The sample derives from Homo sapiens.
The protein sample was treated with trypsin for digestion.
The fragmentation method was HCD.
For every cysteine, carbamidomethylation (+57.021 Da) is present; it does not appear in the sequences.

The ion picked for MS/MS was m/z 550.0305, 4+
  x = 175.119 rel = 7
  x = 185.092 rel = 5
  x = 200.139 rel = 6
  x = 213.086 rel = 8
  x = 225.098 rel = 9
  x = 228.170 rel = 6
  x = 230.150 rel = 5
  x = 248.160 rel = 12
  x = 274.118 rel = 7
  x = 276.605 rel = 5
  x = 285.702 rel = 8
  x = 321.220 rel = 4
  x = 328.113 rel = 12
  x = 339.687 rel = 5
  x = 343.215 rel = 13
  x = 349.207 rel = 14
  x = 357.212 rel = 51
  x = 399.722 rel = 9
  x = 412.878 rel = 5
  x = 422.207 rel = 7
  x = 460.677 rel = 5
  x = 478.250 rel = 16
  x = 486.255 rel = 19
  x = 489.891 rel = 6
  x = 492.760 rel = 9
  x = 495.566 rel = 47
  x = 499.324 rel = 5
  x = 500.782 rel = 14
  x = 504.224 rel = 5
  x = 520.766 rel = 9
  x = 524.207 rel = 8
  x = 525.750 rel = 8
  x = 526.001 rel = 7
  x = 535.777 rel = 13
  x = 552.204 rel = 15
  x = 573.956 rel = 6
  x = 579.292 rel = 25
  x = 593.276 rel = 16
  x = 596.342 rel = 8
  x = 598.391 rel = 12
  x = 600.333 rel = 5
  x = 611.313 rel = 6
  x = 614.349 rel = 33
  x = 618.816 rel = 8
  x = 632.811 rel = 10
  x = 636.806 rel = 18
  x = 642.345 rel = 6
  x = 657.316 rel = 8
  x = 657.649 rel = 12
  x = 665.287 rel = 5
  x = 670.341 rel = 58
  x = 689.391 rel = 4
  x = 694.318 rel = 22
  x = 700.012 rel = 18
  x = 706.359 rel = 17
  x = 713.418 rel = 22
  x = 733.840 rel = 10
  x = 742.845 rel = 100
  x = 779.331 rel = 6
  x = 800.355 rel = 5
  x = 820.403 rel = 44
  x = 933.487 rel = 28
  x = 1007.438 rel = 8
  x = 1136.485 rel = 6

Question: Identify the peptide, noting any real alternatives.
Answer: VKKELDPDDSHLNLDETTK
Assignment confidence: high

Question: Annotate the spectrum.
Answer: 248.160: y2, 349.207: y3, 478.250: y4, 593.276: y5, 706.359: y6, 820.403: y7, 933.487: y8, 535.777: y9^2, 579.292: y10^2, 636.806: y11^2, 694.318: y12^2, 742.845: y13^2, 495.566: y13^3, 800.355: y14^2, 657.316: y17^3, 700.012: y18^3, 228.170: b2, 598.391: b5, 713.418: b6, 357.212: b6^2, 520.766: b9^2, 632.811: b11^2, 422.207: b11^3, 573.956: b15^3, 230.150: y2-18, 733.840: y13-18^2, 185.092: int. DP-28, 213.086: int. DP, 225.098: int. SH, 328.113: int. DPD, 486.255: int. KELD, 499.324: int. KKEL, 552.204: int. PDDSH, 665.287: int. PDDSHL, 657.649: y17^3+i

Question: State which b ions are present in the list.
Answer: b2, b5, b6, b9, b11 and b15.

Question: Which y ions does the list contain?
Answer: y2, y3, y4, y5, y6, y7, y8, y9, y10, y11, y12, y13, y14, y17 and y18.

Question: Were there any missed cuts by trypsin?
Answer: 2, on the C-terminal side of K2 and K3.